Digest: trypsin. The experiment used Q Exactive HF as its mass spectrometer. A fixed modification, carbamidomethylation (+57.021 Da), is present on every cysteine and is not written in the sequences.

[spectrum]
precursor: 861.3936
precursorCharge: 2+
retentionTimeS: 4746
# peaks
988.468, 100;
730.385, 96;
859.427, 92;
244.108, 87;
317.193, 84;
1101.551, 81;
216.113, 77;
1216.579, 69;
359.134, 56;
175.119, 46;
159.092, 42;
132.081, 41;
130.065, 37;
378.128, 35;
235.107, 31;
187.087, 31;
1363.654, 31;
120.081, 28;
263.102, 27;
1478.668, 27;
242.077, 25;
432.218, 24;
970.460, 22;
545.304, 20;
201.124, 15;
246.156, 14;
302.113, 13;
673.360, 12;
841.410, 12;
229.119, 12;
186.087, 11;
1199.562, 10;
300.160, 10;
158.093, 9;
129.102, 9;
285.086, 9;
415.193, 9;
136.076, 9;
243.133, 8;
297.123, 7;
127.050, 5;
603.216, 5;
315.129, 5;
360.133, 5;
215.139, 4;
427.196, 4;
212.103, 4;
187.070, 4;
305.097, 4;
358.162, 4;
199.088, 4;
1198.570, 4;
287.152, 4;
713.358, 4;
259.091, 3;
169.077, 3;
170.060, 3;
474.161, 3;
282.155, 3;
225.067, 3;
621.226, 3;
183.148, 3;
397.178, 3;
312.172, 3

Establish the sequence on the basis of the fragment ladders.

From precursor m/z 861.3936 and charge 2+, the neutral mass comes to 1720.773 Da.

y ladder, starting at 19.018 for water plus a proton, read from the C-terminus:
y1 175.119: +156.101 = R
y2 246.156: +71.037 = A
y3 317.193: +71.037 = A
y4 432.218: +115.025 = D
y5 545.304: +113.086 = L/I
y6 673.360: +128.056 = Q
y7 730.385: +57.025 = G
y8 859.427: +129.042 = E
y9 988.468: +129.041 = E
y10 1101.551: +113.083 = L/I
y11 1216.579: +115.028 = D
y12 1363.654: +147.075 = F
y13 1478.668: +115.014 = D
Last y ion to MH+: 243.11 = a gap (could be D + K, or G + W, in either order)

b ladder, read from the N-terminal end, beginning with a proton (1.007):
b2 244.108: +243.101 = a gap (could be D + Q, or E + N, or G + W, in either order)
b3 359.134: +115.026 = D
b5 621.226: +262.092 = a gap (could be D + F, or M + M, in either order)

Together the steps give [243.101 Da]DFDLEEGQLDAAR, with each open stretch written as its mass. L stands for leucine or isoleucine, which have the same mass.

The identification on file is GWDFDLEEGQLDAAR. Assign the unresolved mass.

243.101 = GW (calculated 243.101)
The whole peptide comes to 1720.769 Da, against 1720.773 measured.

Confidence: 99%
Fragment matches:
120.081	imm F
158.093	y1-NH3
159.092	imm W
175.119	y1
186.087	GQ internal
187.070	EG internal
201.124	DL-CO internal
215.139	LE-CO internal
216.113	a2
229.119	DL internal
235.107	DF-CO internal
243.133	LE internal
244.108	b2
246.156	y2
259.091	EE internal
263.102	DF internal
302.113	WD internal
315.129	EGQ internal
317.193	y3
358.162	DLE internal
359.134	b3
378.128	DFD internal
415.193	y4-NH3
432.218	y4
545.304	y5
603.216	b5-H2O
621.226	b5
673.360	y6
713.358	y7-NH3
730.385	y7
841.410	y8-H2O
859.427	y8
970.460	y9-H2O
988.468	y9
1101.551	y10
1198.570	y11-H2O
1199.562	y11-NH3
1216.579	y11
1363.654	y12
1478.668	y13